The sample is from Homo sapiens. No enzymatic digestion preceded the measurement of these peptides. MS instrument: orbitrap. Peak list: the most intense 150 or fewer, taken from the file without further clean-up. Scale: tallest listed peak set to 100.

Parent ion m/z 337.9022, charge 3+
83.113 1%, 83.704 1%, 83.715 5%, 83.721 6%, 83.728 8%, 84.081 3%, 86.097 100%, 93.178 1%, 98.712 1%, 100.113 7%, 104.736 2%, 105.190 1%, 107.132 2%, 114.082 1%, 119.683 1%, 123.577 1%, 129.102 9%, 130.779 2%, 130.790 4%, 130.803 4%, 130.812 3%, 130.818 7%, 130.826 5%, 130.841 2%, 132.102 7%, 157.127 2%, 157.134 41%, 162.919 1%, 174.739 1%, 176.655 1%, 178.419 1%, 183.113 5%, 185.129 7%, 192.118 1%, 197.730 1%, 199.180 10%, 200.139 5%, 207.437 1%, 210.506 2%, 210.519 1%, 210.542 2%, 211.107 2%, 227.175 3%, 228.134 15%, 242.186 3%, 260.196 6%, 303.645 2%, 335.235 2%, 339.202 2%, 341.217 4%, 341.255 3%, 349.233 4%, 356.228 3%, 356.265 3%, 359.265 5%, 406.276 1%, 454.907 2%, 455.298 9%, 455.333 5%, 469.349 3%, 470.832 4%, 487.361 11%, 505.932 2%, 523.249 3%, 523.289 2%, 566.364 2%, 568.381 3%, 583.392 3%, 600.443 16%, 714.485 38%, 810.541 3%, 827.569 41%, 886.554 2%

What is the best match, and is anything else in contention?
ALLNIKVKL, 99%

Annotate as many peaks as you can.
Imm-K-NH3 84.081 | Imm-L/I 86.097 | y1 132.102 | a2 157.134 | b2 185.129 | int(LL-CO) 199.180 | int(LN-CO) 200.139 | int(LL) 227.175 | int(LN) 228.134 | y2-H2O 242.186 | y2 260.196 | int(LLN) 341.217 | y3-H2O 341.255 | y6-NH3++ 349.233 | int(NIK) 356.228 | int(KVK) 356.265 | y3 359.265 | int(NIKV) 455.298 | y4-H2O 469.349 | y8++ 470.832 | y4 487.361 | y5 600.443 | y6 714.485 | y7-NH3 810.541 | y7 827.569

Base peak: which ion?
The peak at m/z 86.097 is Imm-L/I: the immonium ion of leucine or isoleucine.